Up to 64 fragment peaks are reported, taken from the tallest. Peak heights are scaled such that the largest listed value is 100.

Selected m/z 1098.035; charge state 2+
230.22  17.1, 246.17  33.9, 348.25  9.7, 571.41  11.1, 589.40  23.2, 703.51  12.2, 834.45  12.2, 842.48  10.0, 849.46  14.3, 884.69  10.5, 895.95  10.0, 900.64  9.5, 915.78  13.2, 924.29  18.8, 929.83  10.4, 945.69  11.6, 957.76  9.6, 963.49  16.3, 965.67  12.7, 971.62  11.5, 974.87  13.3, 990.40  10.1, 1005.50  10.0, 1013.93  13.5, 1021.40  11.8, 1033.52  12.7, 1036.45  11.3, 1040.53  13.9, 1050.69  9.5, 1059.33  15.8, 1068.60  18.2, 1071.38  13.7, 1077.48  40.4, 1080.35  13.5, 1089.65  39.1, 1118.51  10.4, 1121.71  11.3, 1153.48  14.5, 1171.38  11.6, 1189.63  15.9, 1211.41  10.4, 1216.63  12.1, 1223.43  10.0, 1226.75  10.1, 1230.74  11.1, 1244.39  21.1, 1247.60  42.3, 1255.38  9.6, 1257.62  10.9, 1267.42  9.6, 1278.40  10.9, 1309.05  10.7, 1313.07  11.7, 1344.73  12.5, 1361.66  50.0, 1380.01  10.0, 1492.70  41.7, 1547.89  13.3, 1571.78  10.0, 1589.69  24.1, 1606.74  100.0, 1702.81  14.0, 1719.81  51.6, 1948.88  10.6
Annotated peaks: y2 246.17 | y8 849.46 | y9 963.49 | y10 1077.48 | y12 1247.60 | y13 1361.66 | y14 1492.70 | y15 1606.74 | y16 1719.81 | y18 1948.88 | b3 348.25 | b5 589.40 | b6 703.51 | b7 834.45 | b9 1005.50 | b10 1118.51 | b14 1547.89 | y15-NH3 1589.69 | y16-NH3 1702.81 | b5-H2O 571.41
Candidates, best first:
* FVTKINMNGINNSNGMVDAR - near certain, 99%
Modifications: none; Molecular formula: C91H151N29O30S2; Theoretical neutral mass: 2194.0623 Da; Explained intensity: 49%; Bond coverage: 13 of 19; Protein: Ubiquitin-conjugating enzyme E2 variant 2 isoform X1 (UBE2V2, A0A6J0THV6); Position in protein: 81-100; Organism: Pogona vitticeps; Measured neutral mass: 2194.055 Da; Stretches of unproven order: F1-V2, S13-N14, G15-D18, A19-R20

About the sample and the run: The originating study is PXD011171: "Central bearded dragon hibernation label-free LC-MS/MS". In terms of species, the sample is from Pogona vitticeps. Tissue homogenized in RIPA buffer with protease inhibitors, trypsin digestion, nanoLC C18 60 min gradient, Orbitrap Fusion Lumos positive DDA, HCD with ion-trap MS2, label-free quantification, Mascot search. Proteins were digested with trypsin. These spectra were measured on Orbitrap Fusion Lumos. Low-resolution MS/MS; allow 0.5 m/z on fragment masses.